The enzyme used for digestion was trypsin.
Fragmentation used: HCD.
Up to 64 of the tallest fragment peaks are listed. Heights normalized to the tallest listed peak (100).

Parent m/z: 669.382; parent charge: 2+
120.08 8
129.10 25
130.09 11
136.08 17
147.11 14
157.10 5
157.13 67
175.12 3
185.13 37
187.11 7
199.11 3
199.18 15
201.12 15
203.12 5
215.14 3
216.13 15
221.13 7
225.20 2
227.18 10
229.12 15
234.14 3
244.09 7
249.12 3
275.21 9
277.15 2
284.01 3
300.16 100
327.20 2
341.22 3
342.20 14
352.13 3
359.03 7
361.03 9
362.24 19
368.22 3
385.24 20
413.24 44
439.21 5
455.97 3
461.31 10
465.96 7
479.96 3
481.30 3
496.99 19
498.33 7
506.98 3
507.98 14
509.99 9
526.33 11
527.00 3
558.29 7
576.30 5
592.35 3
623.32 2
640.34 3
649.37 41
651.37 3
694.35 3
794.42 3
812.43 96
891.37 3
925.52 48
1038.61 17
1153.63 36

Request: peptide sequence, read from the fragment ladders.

Precursor at m/z 669.382 and 2+, hence neutral mass 1336.749 Da.

y series | from C-terminus | start H2O + H+ (19.018):
y1 147.11: +128.09 = K
y2 275.21: +128.10 = K
y3 362.24: +87.03 = S
y4 461.31: +99.07 = V
y5 592.35: +131.04 = M
y6 649.37: +57.02 = G
y7 812.43: +163.06 = Y
y8 925.52: +113.09 = L/I
y9 1038.61: +113.09 = L/I
y10 1153.63: +115.02 = D
Gap from the last y ion to MH+: 184.13 = a mass that would fit A + L/I

Beginning at a proton (1.007), read the b ions from the N-terminus:
b2 185.13: +184.12 = a mass that would fit A + L/I
b3 300.16: +115.03 = D
b4 413.24: +113.08 = L/I
b5 526.33: +113.09 = L/I

These steps get as far as [184.12 Da]DLLYGMVSKK, leaving the gaps open. Any L could be I.

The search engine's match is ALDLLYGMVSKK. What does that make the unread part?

The gap of 184.12 is AL, calculated 184.121.
Peptide mass: 1336.742 Da (calculated).

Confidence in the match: firm
Labelled peaks:
mz,ion
147.11,y1 +K
275.21,y2 +K
362.24,y3 +S
461.31,y4 +V
592.35,y5 +M
649.37,y6 +G
812.43,y7 +Y
925.52,y8 +L
1038.61,y9 +L
1153.63,y10 +D
185.13,b2 +AL
300.16,b3 +D
413.24,b4 +L
526.33,b5 +L
129.10,y1-H2O
130.09,y1-NH3
794.42,y7-H2O
157.13,a2
385.24,a4
498.33,a5
187.11,int. VS
199.18,int. LL-CO
201.12,int. LD-CO
216.13,int. SK
227.18,int. LL
229.12,int. LD
277.15,int. LY
342.20,int. LDL
352.13,int. YGM
136.08,Y immonium